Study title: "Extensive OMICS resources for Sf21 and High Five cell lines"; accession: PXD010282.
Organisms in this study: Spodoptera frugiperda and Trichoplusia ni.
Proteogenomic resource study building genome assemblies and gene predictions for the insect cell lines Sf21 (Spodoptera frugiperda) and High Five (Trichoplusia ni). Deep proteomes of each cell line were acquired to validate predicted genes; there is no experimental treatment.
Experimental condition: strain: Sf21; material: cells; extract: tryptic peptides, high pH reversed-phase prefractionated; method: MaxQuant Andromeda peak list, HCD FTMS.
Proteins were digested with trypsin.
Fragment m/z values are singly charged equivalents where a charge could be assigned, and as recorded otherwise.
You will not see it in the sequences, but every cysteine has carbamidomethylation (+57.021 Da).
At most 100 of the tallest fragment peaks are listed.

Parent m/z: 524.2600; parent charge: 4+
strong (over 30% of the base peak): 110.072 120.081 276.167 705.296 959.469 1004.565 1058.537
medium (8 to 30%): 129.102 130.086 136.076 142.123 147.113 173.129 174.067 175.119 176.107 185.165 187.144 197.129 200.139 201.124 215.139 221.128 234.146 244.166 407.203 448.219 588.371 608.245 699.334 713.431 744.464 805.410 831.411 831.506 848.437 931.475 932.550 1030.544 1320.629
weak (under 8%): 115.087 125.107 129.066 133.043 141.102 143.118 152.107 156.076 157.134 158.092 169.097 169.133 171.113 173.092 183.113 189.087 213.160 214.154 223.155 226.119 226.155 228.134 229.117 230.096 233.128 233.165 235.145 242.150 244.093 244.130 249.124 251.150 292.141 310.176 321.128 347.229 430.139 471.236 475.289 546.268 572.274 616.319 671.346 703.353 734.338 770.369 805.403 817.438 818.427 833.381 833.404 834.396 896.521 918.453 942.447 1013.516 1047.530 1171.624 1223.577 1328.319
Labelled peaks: immonium H 110.07, immonium F 120.08, immonium C(cam) 133.04, y1-NH3+ 158.09, y1+ 175.12, a2+ 223.16, b2+ 251.15, y2+ 276.17, b7-H2O++ 407.20, int. PCGD 430.14, y4+ 448.22, b8-H2O++ 471.24, y5+ 608.25, b5+ 616.32, b6+ 703.35, y6+ 705.30, b7+ 831.41, a8+ 931.48, b8-NH3+ 942.45, b8+ 959.47, a9+ 1030.54, b9+ 1058.54, b10+ 1171.62
Best candidate: HILHDSQQVLFAPCGDTR - 0.99
Modified residues: only the fixed ones; Elemental formula: C90H140N28O28S; Backbone bonds with an ion: 12 of 17; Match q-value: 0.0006; Protein: KAT8 regulatory NSL complex subunit 2 (LOC118279798, A0A9R0DJ02); Observed mass: 2093.011 Da